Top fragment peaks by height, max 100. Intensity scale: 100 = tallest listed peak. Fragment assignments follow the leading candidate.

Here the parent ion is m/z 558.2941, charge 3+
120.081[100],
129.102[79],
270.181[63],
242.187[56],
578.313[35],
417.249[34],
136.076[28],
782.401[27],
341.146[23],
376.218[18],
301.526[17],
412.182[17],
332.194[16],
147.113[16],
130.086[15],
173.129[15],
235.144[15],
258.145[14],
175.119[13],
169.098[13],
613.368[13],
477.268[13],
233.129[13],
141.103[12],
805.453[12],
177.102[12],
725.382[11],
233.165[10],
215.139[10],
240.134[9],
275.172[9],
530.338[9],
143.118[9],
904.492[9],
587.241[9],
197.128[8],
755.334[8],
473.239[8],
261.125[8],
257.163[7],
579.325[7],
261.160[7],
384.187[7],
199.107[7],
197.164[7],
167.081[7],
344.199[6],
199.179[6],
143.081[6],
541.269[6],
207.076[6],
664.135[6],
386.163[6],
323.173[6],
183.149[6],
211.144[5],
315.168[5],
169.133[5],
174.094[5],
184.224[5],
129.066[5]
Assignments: immonium F = 120.081; a1 = 129.102; b2 = 270.181; a2 = 242.187; y5 = 578.313; b3 = 417.249; y7 = 782.401; y3 = 376.218; y1 = 147.113; y1-NH3 = 130.086; y2-NH3 = 258.145; b5-H2O = 613.368; y4 = 477.268; y6 = 725.382; int IF-CO = 233.165; int LT = 215.139; y2 = 275.172; b4 = 530.338; int LT-H2O = 197.128; y2-H2O = 257.163; int IF = 261.160
Match: (cam)-VIFLTEMGFTTTQK (likely)
Precursor neutral mass: 1671.860 Da

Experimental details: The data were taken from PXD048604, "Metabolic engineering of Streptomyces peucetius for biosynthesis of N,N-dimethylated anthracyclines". Organism: Streptomyces peucetius subsp. caesius. Enzymatic digestion was performed using trypsin. Spectra from Q Exactive HF, fragmentation method HCD.